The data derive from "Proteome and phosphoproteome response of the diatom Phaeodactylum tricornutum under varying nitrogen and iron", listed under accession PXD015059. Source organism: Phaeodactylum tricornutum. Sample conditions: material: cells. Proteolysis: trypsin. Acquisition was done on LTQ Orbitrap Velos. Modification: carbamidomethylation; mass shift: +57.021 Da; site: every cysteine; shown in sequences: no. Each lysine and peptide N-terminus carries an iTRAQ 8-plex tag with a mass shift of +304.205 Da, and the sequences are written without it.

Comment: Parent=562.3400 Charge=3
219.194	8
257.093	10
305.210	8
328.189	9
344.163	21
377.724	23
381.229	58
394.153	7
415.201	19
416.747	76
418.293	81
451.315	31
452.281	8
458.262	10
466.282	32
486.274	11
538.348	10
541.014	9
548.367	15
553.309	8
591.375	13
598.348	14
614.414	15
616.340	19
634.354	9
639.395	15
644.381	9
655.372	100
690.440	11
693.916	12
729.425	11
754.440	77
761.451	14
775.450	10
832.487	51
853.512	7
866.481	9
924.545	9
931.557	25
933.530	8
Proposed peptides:
  IPVM[+15.9949]AVVGM[+15.9949]K [0.99]
PTMs: oxidation on M4 and oxidation on M9; Calculated monoisotopic mass: 1683.9877 Da; Precursor mass error: +6.2 ppm; Share of listed intensity explained: 60%; Bond coverage: 8 of 9; Protein's organism: Phaeodactylum tricornutum; Residues the ladder does not order: P2-V3
Labelled peaks:
ion	m/z
y3	655.372
b1	418.293
y4	754.440
b5	832.487
y1	451.315
b6	931.557
y4++	377.724
internal-PVM[+15.9949]	344.163
internal-PVM[+15.9949]A	415.201
b3	614.414
b4	761.451
y2	598.348
y3-CH4SO	591.375
y4-CH4SO	690.440
y3++	328.189
y6	924.545
y9++	634.354
whole tag	305.210
y5	853.512